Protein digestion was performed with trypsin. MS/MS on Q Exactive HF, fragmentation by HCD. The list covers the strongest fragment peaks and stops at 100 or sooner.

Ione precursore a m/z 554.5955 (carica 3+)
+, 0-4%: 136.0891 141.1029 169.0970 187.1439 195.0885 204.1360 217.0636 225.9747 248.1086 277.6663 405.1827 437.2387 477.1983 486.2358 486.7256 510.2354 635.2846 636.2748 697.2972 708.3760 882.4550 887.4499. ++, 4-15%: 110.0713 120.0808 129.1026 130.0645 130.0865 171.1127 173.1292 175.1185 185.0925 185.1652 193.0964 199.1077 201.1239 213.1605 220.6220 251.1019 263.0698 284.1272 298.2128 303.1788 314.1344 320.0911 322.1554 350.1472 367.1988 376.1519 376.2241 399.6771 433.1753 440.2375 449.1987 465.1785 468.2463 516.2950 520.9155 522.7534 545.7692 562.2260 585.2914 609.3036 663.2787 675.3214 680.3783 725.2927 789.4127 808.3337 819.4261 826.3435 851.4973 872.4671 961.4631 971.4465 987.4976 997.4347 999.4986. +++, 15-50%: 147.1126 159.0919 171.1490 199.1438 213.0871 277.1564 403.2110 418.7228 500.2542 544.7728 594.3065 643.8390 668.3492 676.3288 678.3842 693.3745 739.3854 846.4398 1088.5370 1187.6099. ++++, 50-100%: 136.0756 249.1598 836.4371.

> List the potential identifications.
TPDYWYPADLHQR
How sure: secure

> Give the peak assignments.
110.0713 is imm H; 136.0756 is imm Y; 159.0919 is imm W; 171.1127 is a2; 175.1185 is y1; 199.1077 is b2; 220.6220 is y3^2; 303.1788 is y2; 314.1344 is b3; 376.1519 is internal PDY; 418.7228 is y7^2; 440.2375 is y3; 465.1785 is internal DYW; 477.1983 is b4; 500.2542 is y8^2; 520.9155 is y12^3; 562.2260 is internal PDYW; 635.2846 is a5; 663.2787 is b5; 668.3492 is y5; 725.2927 is internal PDYWY; 739.3854 is y6; 808.3337 is b6-18; 826.3435 is b6; 836.4371 is y7; 999.4986 is y8
Further peaks fit a co-eluting peptide: YIVVVTDGHPITGYK/3 at m/z 554.64, with 147.1126 is y1; 277.1564 is b2; 367.1988 is y3; 376.2241 is b3; 468.2463 is y4; 678.3842 is y6; 872.4671 is y8; 1088.5370 is y10; 1187.6099 is y11